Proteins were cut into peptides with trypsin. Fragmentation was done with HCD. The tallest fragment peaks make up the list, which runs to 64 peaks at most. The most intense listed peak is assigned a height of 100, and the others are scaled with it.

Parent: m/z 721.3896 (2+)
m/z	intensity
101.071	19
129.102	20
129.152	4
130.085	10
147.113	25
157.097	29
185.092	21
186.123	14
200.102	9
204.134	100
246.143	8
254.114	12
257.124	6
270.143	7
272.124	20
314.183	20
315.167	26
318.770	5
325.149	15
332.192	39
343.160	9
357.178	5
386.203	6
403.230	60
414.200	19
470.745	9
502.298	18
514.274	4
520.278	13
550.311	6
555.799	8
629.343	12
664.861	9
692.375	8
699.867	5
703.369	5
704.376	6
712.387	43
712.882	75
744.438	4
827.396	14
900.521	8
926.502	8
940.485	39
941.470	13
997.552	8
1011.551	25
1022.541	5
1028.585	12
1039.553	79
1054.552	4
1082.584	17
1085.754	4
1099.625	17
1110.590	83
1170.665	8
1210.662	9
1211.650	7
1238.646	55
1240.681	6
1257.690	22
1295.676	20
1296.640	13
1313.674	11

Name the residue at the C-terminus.
Lysine, i.e. K.

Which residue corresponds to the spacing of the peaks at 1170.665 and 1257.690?
Gap: 87.025 | Match: serine (S) | Residue mass: 87.032

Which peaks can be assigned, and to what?
147.11: y1, 204.13: y2, 332.19: y3, 403.23: y4, 502.30: y5, 900.52: y8, 1028.59: y9, 1099.63: y10, 550.31: y10++, 1170.67: y11, 1257.69: y12, 629.34: y12++, 664.86: y13++, 185.09: b2, 272.12: b3, 343.16: b4, 414.20: b5, 827.40: b8, 940.49: b9, 470.75: b9++, 1039.55: b10, 520.28: b10++, 1110.59: b11, 555.80: b11++, 1238.65: b12, 1295.68: b13, 129.10: y1-H2O, 130.09: y1-NH3, 186.12: y2-H2O, 314.18: y3-H2O, 315.17: y3-NH3, 386.20: y4-NH3, 1011.55: y9-NH3, 254.11: b3-H2O, 325.15: b4-H2O, 157.10: a2, 712.39: precursor-H2O++, 712.88: precursor-NH3++, 200.10: int AQ, 257.12: int AQG, 101.07: immonium Q

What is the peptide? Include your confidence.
{"[Acetyl]-AASAAQRELVAQGK": 0.99}

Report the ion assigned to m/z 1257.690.
Peak m/z 1257.690 -> y12: the last 12 residues (SAAQRELVAQGK), charge 1+.

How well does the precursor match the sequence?
The expected m/z is 721.3915, making the error -2.7 ppm.

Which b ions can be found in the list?
b2, b3, b4, b5, b8, b9, b10, b11, b12 and b13.

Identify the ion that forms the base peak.
m/z 204.134 = y2; the last 2 residues (GK), charge 1+.